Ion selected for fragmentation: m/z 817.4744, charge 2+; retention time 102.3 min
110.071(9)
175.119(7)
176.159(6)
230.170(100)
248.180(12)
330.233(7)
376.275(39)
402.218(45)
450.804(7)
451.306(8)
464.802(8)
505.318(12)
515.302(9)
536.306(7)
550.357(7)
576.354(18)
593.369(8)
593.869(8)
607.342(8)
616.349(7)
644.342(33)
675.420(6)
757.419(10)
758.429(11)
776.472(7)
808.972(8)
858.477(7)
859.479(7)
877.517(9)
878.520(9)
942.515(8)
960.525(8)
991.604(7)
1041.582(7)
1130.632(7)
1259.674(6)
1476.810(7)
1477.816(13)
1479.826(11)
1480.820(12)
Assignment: (tmt)-GDLELTTVAEK(tmt) - almost certain
Modified residues: a TMT 6/10/11-plex tag on the N-terminus and a TMT 6/10/11-plex tag on K11; Monoisotopic mass: 1632.9340 Da; Bonds covered: 9 of 10; Observed mass: 1632.934 Da
Identified fragments:
110.071(9) (none)
175.119(7) (none)
176.159(6) (none)
230.170(100) (intact tag)
248.180(12) (none)
330.233(7) (none)
376.275(39) (y1)
402.218(45) (b2)
450.804(7) (none)
451.306(8) (none)
464.802(8) (none)
505.318(12) (y2)
515.302(9) (b3)
536.306(7) (none)
550.357(7) (none)
576.354(18) (y3)
593.369(8) (none)
593.869(8) (none)
607.342(8) (none)
616.349(7) (a4)
644.342(33) (b4)
675.420(6) (y4)
757.419(10) (b5)
758.429(11) (none)
776.472(7) (y5)
808.972(8) (none)
858.477(7) (b6)
859.479(7) (b6 M+1)
877.517(9) (y6)
878.520(9) (y6 M+1)
942.515(8) (none)
960.525(8) (none)
991.604(7) (none)
1041.582(7) (none)
1130.632(7) (none)
1259.674(6) (none)
1476.810(7) (none)
1477.816(13) (none)
1479.826(11) (none)
1480.820(12) (none)

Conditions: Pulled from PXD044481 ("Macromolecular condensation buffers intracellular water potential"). Sample origin: Mus musculus. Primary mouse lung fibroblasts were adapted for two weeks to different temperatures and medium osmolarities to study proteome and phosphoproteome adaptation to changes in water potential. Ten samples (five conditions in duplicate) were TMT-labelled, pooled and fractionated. The sample was digested using trypsin. The instrument was Q Exactive, and the fragmentation method was HCD.